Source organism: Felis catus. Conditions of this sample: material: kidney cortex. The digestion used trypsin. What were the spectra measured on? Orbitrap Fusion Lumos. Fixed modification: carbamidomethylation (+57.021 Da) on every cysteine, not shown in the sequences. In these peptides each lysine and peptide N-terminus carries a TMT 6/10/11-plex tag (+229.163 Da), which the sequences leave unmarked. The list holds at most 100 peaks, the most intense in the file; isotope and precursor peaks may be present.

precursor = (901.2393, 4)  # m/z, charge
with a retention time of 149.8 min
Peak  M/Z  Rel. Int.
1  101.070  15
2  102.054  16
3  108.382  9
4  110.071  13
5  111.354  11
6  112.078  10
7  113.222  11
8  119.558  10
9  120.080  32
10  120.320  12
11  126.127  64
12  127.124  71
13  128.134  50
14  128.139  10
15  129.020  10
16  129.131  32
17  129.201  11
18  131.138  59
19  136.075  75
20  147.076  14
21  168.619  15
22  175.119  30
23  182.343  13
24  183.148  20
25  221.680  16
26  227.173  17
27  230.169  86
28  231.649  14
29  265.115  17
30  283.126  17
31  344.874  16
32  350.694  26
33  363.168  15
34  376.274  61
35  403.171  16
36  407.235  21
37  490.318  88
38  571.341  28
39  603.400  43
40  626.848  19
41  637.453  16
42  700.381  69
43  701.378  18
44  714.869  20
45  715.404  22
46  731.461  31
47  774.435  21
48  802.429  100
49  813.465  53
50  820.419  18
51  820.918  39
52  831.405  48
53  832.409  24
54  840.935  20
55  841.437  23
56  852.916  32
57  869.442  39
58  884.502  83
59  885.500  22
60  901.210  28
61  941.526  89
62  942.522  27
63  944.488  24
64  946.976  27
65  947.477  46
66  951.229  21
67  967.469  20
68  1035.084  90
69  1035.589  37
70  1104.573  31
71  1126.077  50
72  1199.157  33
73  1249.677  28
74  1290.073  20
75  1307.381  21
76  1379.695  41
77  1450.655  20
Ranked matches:
- VNQELAGYTGGDVSFIKEDFELQLNK - firm
PTMs: only the fixed ones; Formula: C154[13C]12H260N35[15N]3O50; Precursor error: -0.1 ppm; Intensity explained: 56%; Protein: POTRA domain-containing protein (SAMM50, A0ABI7YEQ9); Residues: 281-306
Fragment annotation: [(376.27, "y1"), (490.32, "y2"), (603.40, "y3"), (731.46, "y4"), (1035.08, "y13 2+"), (1199.16, "y17 2+"), (1249.68, "y18 2+"), (571.34, "b3"), (700.38, "b4"), (813.47, "b5"), (884.50, "b6"), (941.53, "b7"), (1379.70, "b21 2+"), (265.12, "internal YT"), (101.07, "Q immonium"), (102.05, "E immonium"), (120.08, "F immonium"), (136.08, "Y immonium"), (230.17, "whole tag"), (126.13, "reporter"), (127.12, "reporter"), (128.13, "reporter"), (128.14, "reporter"), (129.13, "reporter"), (131.14, "reporter"), (701.38, "b4 M+1"), (885.50, "b6 M+1"), (942.52, "b7 M+1"), (1035.59, "y13 2+ M+1")]